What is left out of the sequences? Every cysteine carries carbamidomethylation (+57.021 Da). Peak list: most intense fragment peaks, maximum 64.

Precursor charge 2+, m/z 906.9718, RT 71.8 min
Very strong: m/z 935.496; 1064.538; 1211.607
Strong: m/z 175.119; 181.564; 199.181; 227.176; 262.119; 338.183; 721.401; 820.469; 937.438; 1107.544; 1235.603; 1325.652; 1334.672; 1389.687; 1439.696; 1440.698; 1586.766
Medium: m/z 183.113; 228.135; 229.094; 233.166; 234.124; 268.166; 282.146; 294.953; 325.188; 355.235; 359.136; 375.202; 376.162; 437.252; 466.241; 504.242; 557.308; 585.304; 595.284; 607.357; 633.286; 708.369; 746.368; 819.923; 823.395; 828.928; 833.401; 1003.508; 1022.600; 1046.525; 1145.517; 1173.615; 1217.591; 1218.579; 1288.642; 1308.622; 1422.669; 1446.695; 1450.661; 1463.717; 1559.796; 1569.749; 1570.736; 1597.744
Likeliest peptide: ILFNNFEDVNK(ac)VYR
Assignment confidence: 99%
Close rivals: none close
Modifications: acetylation on K11 | Theoretical neutral mass: 1811.9206 Da | Error: +4.6 ppm | Matched intensity: 57% | Bond coverage: 12 of 13 | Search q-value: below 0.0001 | Species: Saccharomyces cerevisiae | Measured neutral mass: 1811.929 Da
Interpreted peaks:
175.119 → y1
199.181 → a2
227.176 → b2
229.094 → NN internal
234.124 → FN-CO internal
262.119 → FN internal
338.183 → y2
375.202 → LFN internal
376.162 → FNN internal
437.252 → y3
585.304 → b5-NH3
607.357 → y4
721.401 → y5
820.469 → y6
935.496 → y7
1046.525 → y8-H2O
1064.538 → y8
1211.607 → y9
1308.622 → y10-NH3
1325.652 → y10
1422.669 → y11-NH3
1439.696 → y11
1440.698 → y11 M+1
1569.749 → y12-NH3
1586.766 → y12

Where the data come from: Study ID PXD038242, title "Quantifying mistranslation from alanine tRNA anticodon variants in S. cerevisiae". Sample source (organism): Saccharomyces cerevisiae. Sample conditions: material: cells; medium: medium lacking leucine and uracil. Digestion enzyme: trypsin. The mass spectrometer used was Orbitrap Eclipse, with HCD as the fragmentation method.